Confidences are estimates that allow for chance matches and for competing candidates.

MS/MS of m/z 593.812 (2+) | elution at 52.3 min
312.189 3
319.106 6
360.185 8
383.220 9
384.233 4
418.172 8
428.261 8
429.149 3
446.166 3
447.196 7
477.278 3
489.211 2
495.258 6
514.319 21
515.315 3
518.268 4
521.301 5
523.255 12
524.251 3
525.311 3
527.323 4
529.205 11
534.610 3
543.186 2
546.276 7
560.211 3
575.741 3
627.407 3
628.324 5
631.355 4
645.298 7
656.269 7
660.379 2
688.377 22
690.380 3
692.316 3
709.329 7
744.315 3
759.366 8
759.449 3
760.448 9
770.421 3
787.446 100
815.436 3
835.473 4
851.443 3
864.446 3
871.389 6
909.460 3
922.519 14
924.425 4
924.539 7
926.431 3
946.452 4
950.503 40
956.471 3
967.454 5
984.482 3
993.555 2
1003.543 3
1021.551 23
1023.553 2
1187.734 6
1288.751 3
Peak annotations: 759.366 is y(6); 428.261 is b(3); 525.311 is b(4); 688.377 is b(5); 787.446 is b(6); 950.503 is b(7); 1021.551 is b(8); 770.421 is b(6)-NH3; 1003.543 is b(8)-H2O; 660.379 is a(5); 759.449 is a(6); 922.519 is a(7); 993.555 is a(8); 360.185 is internal-PYV; 447.196 is internal-WPY; 523.255 is internal-PYVY; 524.251 is internal-PYVY M+1
Rank 1: KIWPYVYAF
Confidence: 99%
Mods: none | Chemical formula: C63H83N11O12 | Calculated monoisotopic mass: 1185.6223 Da | Bond coverage: 6 of 8 | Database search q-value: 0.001 | Source protein: GTP:AMP phosphotransferase AK3, mitochondrial (AK3, Q9UIJ7) | Position in protein: 203-211 | Protein's organism: Homo sapiens | Neutral mass: 1185.609 Da

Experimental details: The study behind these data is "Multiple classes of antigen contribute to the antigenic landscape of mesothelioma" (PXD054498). The analysed material came from Homo sapiens. Conditions of this sample: material: pleural effusion cells; clinical group: epithelioid malignant pleural mesothelioma; extract: HLA class I peptides (W6/32 immunoprecipitation). No protease step here; the peptides were measured undigested. Run on Bruker Daltonics timsTOF series.